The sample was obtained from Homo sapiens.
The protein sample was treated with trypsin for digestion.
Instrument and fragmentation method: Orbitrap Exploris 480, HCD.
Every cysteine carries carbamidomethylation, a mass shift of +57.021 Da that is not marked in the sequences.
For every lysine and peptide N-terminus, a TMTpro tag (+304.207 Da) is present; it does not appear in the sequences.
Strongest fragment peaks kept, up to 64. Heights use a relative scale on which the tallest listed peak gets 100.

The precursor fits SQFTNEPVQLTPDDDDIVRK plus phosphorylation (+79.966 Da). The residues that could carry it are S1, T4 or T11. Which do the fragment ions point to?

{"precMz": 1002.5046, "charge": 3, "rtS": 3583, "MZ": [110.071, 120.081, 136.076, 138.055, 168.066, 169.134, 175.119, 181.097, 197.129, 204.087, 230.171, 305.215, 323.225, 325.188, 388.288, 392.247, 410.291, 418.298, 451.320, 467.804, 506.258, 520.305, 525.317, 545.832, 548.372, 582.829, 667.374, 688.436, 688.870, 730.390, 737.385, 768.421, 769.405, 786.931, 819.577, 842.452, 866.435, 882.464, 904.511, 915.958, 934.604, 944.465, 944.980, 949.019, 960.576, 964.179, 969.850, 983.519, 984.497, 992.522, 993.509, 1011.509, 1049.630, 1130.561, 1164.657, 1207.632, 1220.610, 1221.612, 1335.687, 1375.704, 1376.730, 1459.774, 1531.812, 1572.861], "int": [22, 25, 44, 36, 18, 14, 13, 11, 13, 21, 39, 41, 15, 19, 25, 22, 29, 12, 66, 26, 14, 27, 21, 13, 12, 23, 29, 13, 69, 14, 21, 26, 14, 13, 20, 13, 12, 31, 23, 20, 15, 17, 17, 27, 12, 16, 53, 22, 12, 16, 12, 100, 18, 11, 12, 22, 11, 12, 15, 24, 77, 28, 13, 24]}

The signal assigned to b4 at 768.421, b5 at 882.464 and b6 at 1011.509 is compatible with T11 and not with T4. The assignment to T11 agrees with b3 at 667.374, b5 at 882.464 and b6 at 1011.509, while the assignment to S1 does not. Answer: T11 (SQFTNEPVQLT(ph)PDDDDIVRK).

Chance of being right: 99%
Matched peaks:
immonium F	120.081
internal PV-CO	169.134
internal PV	197.129
cleaved tag	305.215
internal PVQ	325.188
b1	392.247
y4^2	410.291
y1	451.320
y5^2	467.804
b2	520.305
y6^2	525.317
y7^2	582.829
b3	667.374
y9^2	688.870
y10-H3PO4^2	730.390
b4	768.421
y11-H3PO4^2	786.931
y4	819.577
b5	882.464
y5	934.604
y14-H3PO4^2	949.019
p-H3PO4^3	969.850
a6	983.519
b6	1011.509
y6	1049.630
y7	1164.657
b8	1207.632
b9	1335.687
y9	1376.730
y10-H3PO4	1459.774
b11-H3PO4	1531.812
y11-H3PO4	1572.861